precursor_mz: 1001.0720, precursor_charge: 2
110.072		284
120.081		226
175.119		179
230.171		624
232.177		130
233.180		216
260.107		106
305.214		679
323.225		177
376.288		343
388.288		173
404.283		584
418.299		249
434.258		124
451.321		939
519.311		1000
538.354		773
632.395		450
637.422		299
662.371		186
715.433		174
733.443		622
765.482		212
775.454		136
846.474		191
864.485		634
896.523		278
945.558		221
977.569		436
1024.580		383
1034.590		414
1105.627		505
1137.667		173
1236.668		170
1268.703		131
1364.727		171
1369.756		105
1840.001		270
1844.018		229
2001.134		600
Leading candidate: [+304.2071]-VDLTMLGAMQVSK[+304.2071]
Confidence: 99%
PTMs: a TMTpro tag on the N-terminus and a TMTpro tag on K13; Molecular formula: C75[13C]14H155N17[15N]4O25S2; Calculated mass: 2000.1296 Da; Precursor mass error: -0.1 ppm; Matched intensity: 75%; Backbone bonds with an ion: 12 of 12; From protein: Succinyl-CoA:3-ketoacid coenzyme A transferase 1, mitochondrial (OXCT1, P55809); Termini: one end was not made by the enzyme
Fragment ions:
260.107	internal MQ
305.214	tag ion
376.288	a1
404.283	b1
451.321	y1
519.311	b2
538.354	y2
632.395	b3
637.422	y3
715.433	b4-H2O
733.443	b4
765.482	y4
846.474	b5-H2O
864.485	b5
896.523	y5
977.569	b6
1024.580	y7
1034.590	b7
1105.627	b8
1137.667	y8
1236.668	b9
1268.703	y9
1364.727	b10
1369.756	y10
2001.134	parent

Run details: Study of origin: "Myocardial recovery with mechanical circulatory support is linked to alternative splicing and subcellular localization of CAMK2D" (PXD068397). Sample origin: Homo sapiens. Proteins were cut into peptides with trypsin. What were the spectra measured on? Q Exactive HF-X. Where isotope peaks gave a fragment's charge, it was converted to its singly charged m/z.